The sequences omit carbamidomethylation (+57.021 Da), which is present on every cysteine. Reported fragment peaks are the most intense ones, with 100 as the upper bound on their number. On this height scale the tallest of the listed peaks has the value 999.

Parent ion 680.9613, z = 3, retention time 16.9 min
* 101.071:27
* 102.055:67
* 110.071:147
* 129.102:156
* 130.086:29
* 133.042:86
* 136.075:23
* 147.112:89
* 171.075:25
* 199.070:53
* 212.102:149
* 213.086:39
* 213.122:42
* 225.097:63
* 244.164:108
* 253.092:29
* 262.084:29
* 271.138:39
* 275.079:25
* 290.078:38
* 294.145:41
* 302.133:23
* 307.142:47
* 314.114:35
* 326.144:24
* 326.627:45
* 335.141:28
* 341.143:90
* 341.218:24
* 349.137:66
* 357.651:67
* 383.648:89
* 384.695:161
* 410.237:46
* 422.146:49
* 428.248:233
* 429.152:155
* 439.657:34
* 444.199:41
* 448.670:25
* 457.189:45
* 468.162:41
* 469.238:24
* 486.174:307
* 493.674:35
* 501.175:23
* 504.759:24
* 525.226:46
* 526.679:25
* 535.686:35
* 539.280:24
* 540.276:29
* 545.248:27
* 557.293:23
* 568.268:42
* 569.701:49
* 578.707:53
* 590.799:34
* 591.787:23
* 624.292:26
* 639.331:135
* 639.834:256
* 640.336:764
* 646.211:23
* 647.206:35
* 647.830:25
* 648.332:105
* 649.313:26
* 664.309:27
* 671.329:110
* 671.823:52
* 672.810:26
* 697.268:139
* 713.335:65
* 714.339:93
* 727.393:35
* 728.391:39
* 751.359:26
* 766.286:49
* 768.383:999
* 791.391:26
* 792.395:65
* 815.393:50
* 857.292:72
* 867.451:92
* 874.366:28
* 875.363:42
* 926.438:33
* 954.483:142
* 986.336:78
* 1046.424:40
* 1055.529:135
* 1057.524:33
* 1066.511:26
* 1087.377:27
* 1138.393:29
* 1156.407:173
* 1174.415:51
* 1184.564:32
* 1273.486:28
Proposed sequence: HSTCPNCETSVPNEPSPK [99%]
Modified residues: only the fixed ones; Monoisotopic mass: 2039.8677 Da; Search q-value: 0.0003; Neutral mass: 2039.862 Da
Peak annotations:
Imm-E 102.06
Imm-H 110.07
y1-H2O 129.10
y1-NH3 130.09
Imm-C(cam) 133.04
y1 147.11
PN internal 212.10
b2 225.10
y2 244.16
TC internal 262.08
NC internal 275.08
CE internal 290.08
b3 326.14
PNE internal 341.14
b6++ 349.14
y7++ 384.70
y4-H2O 410.24
y4 428.25
b7++ 429.15
b4-H2O 468.16
b4 486.17
b8++ 493.67
PNCE internal 501.18
PNEPS internal 525.23
b9-NH3++ 535.69
y5-H2O 539.28
y5 557.29
b10-H2O++ 578.71
y6 671.33
y12++ 672.81
b6 697.27
y7-NH3 751.36
y7 768.38
b7 857.29
y8 867.45
y9 954.48
b8 986.34
y10 1055.53
b9 1087.38
b10-H2O 1156.41
b10 1174.42
y11 1184.56
b11 1273.49

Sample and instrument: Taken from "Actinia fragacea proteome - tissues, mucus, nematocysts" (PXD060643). Species sampled: Actinia fragacea. Experimental condition: extract: SDT buffer protein extract, trypsin digest. The peptides result from digestion with trypsin. The instrument used was Q Exactive HF.